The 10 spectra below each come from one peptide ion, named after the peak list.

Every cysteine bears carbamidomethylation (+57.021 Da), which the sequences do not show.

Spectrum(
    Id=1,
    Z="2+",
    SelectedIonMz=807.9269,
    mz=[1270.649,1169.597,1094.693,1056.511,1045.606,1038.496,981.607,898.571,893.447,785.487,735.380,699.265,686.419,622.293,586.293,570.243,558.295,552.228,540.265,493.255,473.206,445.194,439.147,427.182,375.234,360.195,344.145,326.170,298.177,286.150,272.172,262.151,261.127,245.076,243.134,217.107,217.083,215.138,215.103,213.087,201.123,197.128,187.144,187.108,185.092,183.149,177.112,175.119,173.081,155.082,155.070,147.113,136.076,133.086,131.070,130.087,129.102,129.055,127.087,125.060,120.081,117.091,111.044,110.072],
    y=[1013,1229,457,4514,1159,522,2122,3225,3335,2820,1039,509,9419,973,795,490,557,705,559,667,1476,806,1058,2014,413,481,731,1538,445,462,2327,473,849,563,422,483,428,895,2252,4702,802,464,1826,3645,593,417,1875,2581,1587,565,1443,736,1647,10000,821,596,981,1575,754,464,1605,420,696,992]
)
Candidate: EDPDLM[Oxidation]LVPTIISR
Confidence: very high, 99%
Monoisotopic mass: 1613.8335 Da; Bonds covered: 8 of 13; Protein match: PAX3- and PAX7-binding protein 1 (LOC118262638, A0A9R0DUF7); Residues the ladder does not order: E1-D2, P3-L5, P9-I11
Peak identities: y6 (686.419), y8 (898.571), y7 (785.487), y1 (175.119), y9-CH4SO (981.607), int(PDL) (326.170), int(PDLM[Oxidation]) (473.206), y9 (1045.606), b4-H2O (439.147), int(PDLM[Oxidation]L) (586.293), b5-H2O (552.228), b2 (245.076), b6-H2O (699.265), b5 (570.243), int(M[Oxidation]LV) (360.195), y2 (262.151), y10-CH4SO (1094.693), int(VPT) (298.177), a2 (217.083), y3 (375.234)

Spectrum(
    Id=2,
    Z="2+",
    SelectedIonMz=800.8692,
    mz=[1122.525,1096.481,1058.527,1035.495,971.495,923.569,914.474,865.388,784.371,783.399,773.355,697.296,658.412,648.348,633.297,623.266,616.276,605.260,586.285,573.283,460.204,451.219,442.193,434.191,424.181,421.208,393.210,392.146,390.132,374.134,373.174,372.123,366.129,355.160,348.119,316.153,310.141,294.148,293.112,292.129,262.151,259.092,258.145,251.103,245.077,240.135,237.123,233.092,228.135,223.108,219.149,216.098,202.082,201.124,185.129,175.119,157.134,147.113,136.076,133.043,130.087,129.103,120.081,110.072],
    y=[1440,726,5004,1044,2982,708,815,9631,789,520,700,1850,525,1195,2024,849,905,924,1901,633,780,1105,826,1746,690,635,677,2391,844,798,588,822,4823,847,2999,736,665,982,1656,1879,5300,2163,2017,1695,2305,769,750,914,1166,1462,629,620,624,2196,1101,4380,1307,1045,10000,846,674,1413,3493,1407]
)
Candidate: YSDISGLPAPYM[Oxidation]DR
Confidence: very high, 99%
Monoisotopic mass: 1599.7239 Da; Bonds covered: 8 of 13; Protein match: INO80 complex subunit C (LOC118281776, A0A2H1VL66); Residues the ladder does not order: Y1-S2, P8-A9, P10-D13
Peak identities: Imm-Y (136.076), y7 (865.388), y10-CH4SO (1058.527), b3 (366.129), y1 (175.119), b3-H2O (348.119), y9-CH4SO (971.495), y5-CH4SO (633.297), int(ISG) (258.145), y5 (697.296), b2 (251.103), a2 (223.108), y10 (1122.525), y9 (1035.495), b6-H2O (605.260), b2-H2O (233.092), b6 (623.266), y8-CH4SO (914.474), int(ISG-H2O) (240.135), int(SDI) (316.153), int(DISG) (373.174)

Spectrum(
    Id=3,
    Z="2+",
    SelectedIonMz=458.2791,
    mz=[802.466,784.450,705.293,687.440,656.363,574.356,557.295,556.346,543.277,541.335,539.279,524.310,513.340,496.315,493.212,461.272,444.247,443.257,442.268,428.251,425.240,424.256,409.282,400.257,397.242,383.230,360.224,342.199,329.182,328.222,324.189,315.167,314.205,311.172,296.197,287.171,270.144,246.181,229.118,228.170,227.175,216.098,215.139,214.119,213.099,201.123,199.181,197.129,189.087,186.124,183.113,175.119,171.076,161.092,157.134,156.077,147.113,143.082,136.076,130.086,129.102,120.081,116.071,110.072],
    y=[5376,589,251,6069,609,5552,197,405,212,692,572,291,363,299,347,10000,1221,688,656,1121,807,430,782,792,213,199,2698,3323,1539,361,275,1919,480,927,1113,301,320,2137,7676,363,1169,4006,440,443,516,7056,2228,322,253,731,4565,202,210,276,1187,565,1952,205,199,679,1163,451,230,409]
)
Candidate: LDLITNVK
Confidence: very high, 99%
Monoisotopic mass: 914.5437 Da; Bonds covered: 7 of 7; Residues the ladder does not order: none
Peak identities: y4 (461.272), b2 (229.118), a2 (201.123), y6 (687.440), y5 (574.356), y7 (802.466), int(TN) (216.098), b3 (342.199), y3 (360.224), int(LI-CO) (199.181), y2 (246.181), y1 (147.113), int(TNV) (315.167), int(ITN) (329.182), y4-NH3 (444.247), int(LI) (227.175), y1-H2O (129.102), int(ITNV) (428.251), int(ITN-H2O) (311.172), int(NV-CO) (186.124), y4-H2O (443.257), y1-NH3 (130.086), int(LITN) (442.268), y7-H2O (784.450), a3 (314.205), int(NV) (214.119), int(IT) (215.139), y5-H2O (556.346), y2-H2O (228.170), int(LIT) (328.222), int(IT-H2O) (197.129), b3-H2O (324.189)

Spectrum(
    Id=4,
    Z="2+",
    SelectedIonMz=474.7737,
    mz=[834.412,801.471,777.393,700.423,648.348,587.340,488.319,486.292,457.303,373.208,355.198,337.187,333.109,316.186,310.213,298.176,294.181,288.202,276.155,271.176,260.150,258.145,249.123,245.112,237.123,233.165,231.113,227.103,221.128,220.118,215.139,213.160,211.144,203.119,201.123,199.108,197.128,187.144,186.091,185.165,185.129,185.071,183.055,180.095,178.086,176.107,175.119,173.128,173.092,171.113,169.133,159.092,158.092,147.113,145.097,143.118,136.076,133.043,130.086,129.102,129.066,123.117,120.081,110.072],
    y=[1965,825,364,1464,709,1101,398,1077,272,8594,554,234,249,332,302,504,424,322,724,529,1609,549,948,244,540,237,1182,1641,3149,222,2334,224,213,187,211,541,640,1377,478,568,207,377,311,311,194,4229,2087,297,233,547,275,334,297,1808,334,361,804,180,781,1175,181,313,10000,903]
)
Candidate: FTLTLPEK
Confidence: very high, 99%
Monoisotopic mass: 947.5328 Da; Bonds covered: 7 of 7; Residues the ladder does not order: none
Peak identities: Imm-F (120.081), y3 (373.208), a2 (221.128), int(TL) (215.139), y1 (147.113), int(PE) (227.103), y6 (700.423), int(TL-CO) (187.144), b2-H2O (231.113), y1-H2O (129.102), y5 (587.340), y4 (486.292), b2 (249.123), y7 (801.471), y1-NH3 (130.086), y2 (276.155), int(TL-H2O) (197.128), y3-H2O (355.198), y2-H2O (258.145), int(PE-CO) (199.108), int(TLT-H2O) (298.176), int(TLT) (316.186), int(LP) (211.144)

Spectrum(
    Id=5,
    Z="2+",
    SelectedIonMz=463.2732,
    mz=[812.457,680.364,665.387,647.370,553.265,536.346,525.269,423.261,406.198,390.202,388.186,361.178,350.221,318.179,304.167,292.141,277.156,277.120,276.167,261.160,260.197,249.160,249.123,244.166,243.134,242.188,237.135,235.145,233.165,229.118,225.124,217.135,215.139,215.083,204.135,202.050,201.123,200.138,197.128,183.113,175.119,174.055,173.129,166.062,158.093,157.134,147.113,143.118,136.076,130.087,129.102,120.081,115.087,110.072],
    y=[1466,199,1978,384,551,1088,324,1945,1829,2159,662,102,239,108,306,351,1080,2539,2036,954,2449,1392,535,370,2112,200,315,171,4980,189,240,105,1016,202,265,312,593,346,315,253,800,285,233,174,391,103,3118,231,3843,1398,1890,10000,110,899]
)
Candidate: LFEIYIK
Confidence: very high, 99%
Monoisotopic mass: 924.5321 Da; Bonds covered: 6 of 6; Residues the ladder does not order: none
Peak identities: Imm-F (120.081), a2 (233.165), Imm-Y (136.076), y1 (147.113), int(FE) (277.120), y2 (260.197), b3 (390.202), int(EI) (243.134), y5 (665.387), y3 (423.261), y1-H2O (129.102), int(EIY) (406.198), y6 (812.457), y1-NH3 (130.087), int(IY-CO) (249.160), y4 (536.346), int(IY) (277.156), int(EI-CO) (215.139), b2 (261.160), int(EIY-H2O) (388.186), int(FEIY) (553.265), int(FE-CO) (249.123), int(EI-H2O) (225.124), y2-H2O (242.188)

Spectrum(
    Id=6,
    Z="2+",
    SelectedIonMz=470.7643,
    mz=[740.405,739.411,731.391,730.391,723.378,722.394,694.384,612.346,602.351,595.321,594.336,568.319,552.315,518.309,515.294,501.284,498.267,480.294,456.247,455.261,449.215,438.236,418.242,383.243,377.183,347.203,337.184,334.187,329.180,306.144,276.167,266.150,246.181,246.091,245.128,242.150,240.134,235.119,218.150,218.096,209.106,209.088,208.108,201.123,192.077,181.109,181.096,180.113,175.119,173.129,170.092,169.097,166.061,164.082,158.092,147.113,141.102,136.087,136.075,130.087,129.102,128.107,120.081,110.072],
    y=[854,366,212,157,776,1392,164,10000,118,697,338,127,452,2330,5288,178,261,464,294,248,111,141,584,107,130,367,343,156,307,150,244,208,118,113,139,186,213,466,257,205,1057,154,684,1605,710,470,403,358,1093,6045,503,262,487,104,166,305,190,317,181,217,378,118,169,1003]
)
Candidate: SLQPPAATR
Confidence: very high, 99%
Monoisotopic mass: 939.5138 Da; Bonds covered: 7 of 8; Protein match: Spectrin beta chain, non-erythrocytic 1 (LOC118278469, A0A9R0E5Y1); Residues the ladder does not order: S1-L2
Peak identities: y6 (612.346), a2 (173.129), y5 (515.294), b2 (201.123), y7-H2O (722.394), y1 (175.119), y7 (740.405), y7-NH3 (723.378), y6-NH3 (595.321), y4 (418.242), y3 (347.203), int(PPAA) (337.184), b3 (329.180), int(PA) (169.097), y5-NH3 (498.267), y2 (276.167), int(PAA) (240.134), int(PPA) (266.150), int(PA-CO) (141.102), int(LQ) (242.150), y1-NH3 (158.092), int(PPAAT) (438.236)

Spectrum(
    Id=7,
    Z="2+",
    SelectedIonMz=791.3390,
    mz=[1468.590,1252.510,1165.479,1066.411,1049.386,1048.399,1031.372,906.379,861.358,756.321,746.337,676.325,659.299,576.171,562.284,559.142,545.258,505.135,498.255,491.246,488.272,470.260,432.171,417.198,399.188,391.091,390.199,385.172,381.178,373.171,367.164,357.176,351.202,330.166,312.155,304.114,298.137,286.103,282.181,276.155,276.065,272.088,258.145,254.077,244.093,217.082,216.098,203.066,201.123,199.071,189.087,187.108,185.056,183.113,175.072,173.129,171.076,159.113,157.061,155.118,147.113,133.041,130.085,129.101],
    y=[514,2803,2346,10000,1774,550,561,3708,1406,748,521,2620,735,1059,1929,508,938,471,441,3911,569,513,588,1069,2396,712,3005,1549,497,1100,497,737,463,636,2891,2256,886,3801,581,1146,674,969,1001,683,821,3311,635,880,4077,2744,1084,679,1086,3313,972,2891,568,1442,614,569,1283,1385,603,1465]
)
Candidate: LSESVCDDNATNEK
Confidence: very high, 99%
Monoisotopic mass: 1580.6624 Da; Bonds covered: 12 of 13; Residues the ladder does not order: none
Peak identities: y9 (1066.411), b2 (201.123), y4 (491.246), int(SES-H2O) (286.103), y8 (906.379), b2-H2O (183.113), int(SE) (217.082), y3 (390.199), a2 (173.129), b3-H2O (312.155), y11 (1252.510), int(SE-H2O) (199.071), y6 (676.325), b4-H2O (399.188), y10 (1165.479), int(SES) (304.114), y5 (562.284), y9-NH3 (1049.386), y1-H2O (129.101), int(SV-CO) (159.113), Imm-C(cam) (133.041), y1 (147.113), y2 (276.155), y3-NH3 (373.171), int(SE-CO) (189.087), b4 (417.198), y2-H2O (258.145), y5-NH3 (545.258), int(NE) (244.093), y6-NH3 (659.299), int(CDD) (391.091), int(SV) (187.108), int(CD) (276.065), b3 (330.166), int(TN) (216.098), y1-NH3 (130.085), y9-H2O (1048.399), y13 (1468.590), int(CDDN) (505.135), b5-H2O (498.255)

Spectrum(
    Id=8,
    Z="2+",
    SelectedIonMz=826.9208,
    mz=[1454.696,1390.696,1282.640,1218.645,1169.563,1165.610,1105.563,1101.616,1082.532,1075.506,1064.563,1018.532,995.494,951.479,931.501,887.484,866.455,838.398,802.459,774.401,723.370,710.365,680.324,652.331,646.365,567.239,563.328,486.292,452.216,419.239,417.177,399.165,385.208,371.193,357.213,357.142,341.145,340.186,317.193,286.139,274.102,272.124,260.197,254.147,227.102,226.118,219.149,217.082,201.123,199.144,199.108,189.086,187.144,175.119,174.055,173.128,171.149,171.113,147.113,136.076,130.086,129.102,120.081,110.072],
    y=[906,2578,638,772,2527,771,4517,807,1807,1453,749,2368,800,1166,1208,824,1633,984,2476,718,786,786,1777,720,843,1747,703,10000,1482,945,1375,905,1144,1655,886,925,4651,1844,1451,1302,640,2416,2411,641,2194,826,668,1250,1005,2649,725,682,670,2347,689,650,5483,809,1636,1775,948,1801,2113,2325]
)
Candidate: VVGDLSSEGVM[Oxidation]FVAAR
Confidence: very high, 99%
Monoisotopic mass: 1651.8240 Da; Bonds covered: 10 of 15; Residues the ladder does not order: G3-D4, G9-V10, F12-V13
Peak identities: a2 (171.149), y11-CH4SO (1105.563), b2 (199.144), y14-CH4SO (1390.696), y11 (1169.563), y8-CH4SO (802.459), int(VGD) (272.124), y10-CH4SO (1018.532), y1 (175.119), Imm-F (120.081), y10 (1082.532), b4 (371.193), y8 (866.455), y3 (317.193), int(GDL) (286.139), y9-CH4SO (931.501), int(VGDL) (385.208), y14 (1454.696), y6-CH4SO (646.365), y9 (995.494), y6 (710.365), y12-CH4SO (1218.645), y5 (563.328), int(SEG) (274.102), y12 (1282.640)

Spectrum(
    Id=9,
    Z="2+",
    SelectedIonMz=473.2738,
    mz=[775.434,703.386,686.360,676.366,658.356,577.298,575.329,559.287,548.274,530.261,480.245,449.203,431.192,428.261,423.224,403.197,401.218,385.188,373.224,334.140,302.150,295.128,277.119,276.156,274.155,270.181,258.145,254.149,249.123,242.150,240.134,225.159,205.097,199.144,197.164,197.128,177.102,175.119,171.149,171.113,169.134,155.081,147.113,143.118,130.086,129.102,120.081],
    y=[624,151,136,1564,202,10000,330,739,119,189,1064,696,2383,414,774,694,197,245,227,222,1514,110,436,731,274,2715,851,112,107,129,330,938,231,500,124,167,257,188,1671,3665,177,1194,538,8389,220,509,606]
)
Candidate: GIVVPGFEK
Confidence: very high, 99%
Monoisotopic mass: 944.5331 Da; Bonds covered: 7 of 8; Protein match: Probable methylmalonate-semialdehyde/malonate-semialdehyde dehydrogenase [acylating], mitochondrial (LOC118267546, A0A9R0DNF1); Residues the ladder does not order: G1-I2
Peak identities: y5 (577.298), a2 (143.118), b2 (171.113), b3 (270.181), int(PGFE) (431.192), int(VV-CO) (171.149), y6 (676.366), int(PGF) (302.150), int(PG) (155.081), y4 (480.245), y2-H2O (258.145), y3 (423.224), y5-H2O (559.287), y2 (276.156), y7 (775.434), Imm-F (120.081), y1 (147.113), y1-H2O (129.102), int(VV) (199.144), int(FE) (277.119), int(GF-CO) (177.102), int(GF) (205.097), int(GFE) (334.140), y1-NH3 (130.086), y6-H2O (658.356), int(VPGF) (401.218), int(VP-CO) (169.134), int(VP) (197.128), int(VPG) (254.149), int(FE-CO) (249.123)

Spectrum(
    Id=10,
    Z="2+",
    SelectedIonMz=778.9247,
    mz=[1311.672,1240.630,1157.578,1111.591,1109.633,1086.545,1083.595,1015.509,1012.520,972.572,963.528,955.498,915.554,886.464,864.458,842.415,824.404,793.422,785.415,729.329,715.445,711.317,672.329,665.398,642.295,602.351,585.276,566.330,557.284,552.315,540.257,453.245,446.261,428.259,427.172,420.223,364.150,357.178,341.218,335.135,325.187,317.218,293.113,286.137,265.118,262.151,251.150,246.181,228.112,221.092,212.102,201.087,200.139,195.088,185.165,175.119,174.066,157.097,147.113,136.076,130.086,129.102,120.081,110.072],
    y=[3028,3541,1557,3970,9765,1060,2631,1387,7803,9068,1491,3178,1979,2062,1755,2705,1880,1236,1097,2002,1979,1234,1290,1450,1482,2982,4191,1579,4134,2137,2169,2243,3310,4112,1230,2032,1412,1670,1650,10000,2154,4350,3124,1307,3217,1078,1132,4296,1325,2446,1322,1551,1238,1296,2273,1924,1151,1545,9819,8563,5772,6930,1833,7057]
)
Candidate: YGNLHGSILGVEAVK
Confidence: very high, 99%
Monoisotopic mass: 1555.8358 Da; Bonds covered: 13 of 14; Protein match: D-2-hydroxyglutarate dehydrogenase, mitochondrial (LOC118281643, A0A2H1V529); Residues the ladder does not order: Y1-G2
Peak identities: b3 (335.135), y1 (147.113), y11 (1109.633), y10 (972.572), Imm-Y (136.076), b10 (1012.520), Imm-H (110.072), y1-H2O (129.102), y1-NH3 (130.086), y3 (317.218), y2 (246.181), b5 (585.276), a5 (557.284), b11 (1111.591), b12 (1240.630), y4 (446.261), b9 (955.498), b13 (1311.672), y6 (602.351), b8 (842.415), a11 (1083.595), b2 (221.092), b7 (729.329), y9 (915.554), b8-H2O (824.404), int(GVEA) (357.178), int(EA) (201.087), int(GV) (157.097), b6 (642.295), int(HG) (195.088), b7-H2O (711.317), int(LH) (251.150)

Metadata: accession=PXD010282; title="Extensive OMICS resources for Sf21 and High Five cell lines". The study covers Spodoptera frugiperda and Trichoplusia ni. Cleaved with trypsin. The software merged each recognised isotope cluster into one peak at charge 1.